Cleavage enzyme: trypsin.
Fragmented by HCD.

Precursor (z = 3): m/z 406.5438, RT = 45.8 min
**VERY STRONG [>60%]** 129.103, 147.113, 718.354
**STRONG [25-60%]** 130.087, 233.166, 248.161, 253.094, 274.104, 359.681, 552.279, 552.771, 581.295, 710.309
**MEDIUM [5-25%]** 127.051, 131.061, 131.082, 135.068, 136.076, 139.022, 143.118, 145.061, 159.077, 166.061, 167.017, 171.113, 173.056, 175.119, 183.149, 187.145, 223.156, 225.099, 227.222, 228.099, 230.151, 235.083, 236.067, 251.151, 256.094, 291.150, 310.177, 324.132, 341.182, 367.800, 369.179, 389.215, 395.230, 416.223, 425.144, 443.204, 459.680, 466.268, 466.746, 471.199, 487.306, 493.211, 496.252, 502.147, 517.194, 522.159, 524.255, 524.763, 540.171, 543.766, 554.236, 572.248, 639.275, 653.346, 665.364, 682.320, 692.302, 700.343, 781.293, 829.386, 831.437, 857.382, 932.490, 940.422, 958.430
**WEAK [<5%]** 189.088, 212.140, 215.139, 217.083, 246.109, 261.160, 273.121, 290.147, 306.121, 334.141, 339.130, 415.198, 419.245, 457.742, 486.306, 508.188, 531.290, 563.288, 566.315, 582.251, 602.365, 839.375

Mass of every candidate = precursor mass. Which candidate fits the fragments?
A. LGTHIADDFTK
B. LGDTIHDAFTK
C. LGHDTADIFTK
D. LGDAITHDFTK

B, peptide LGDTIHDAFTK. A count of matched b and y ions gives 6 for A, 15 for B, 7 for C and 8 for D.

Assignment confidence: very strong
Annotated peaks:
y6: 718.354
y1-H2O: 129.103
y1: 147.113
y1-NH3: 130.087
y6^2: 359.681
internal GDT: 274.104
y5: 581.295
y10^2: 552.771
y2: 248.161
y4: 466.268
y7: 831.437
internal HDAF: 471.199
internal GDT-H2O: 256.094
y9^2: 524.255
y8^2: 466.746
internal HDA: 324.132
y7^2: 416.223
a2: 143.118
y6-H2O: 700.343
y2-H2O: 230.151
y10-H2O^2: 543.766
y3: 395.230
b2: 171.113
y8: 932.490
b4-H2O: 369.179
y5^2: 291.150
y5-H2O: 563.288
y8-H2O^2: 457.742
internal DAF: 334.141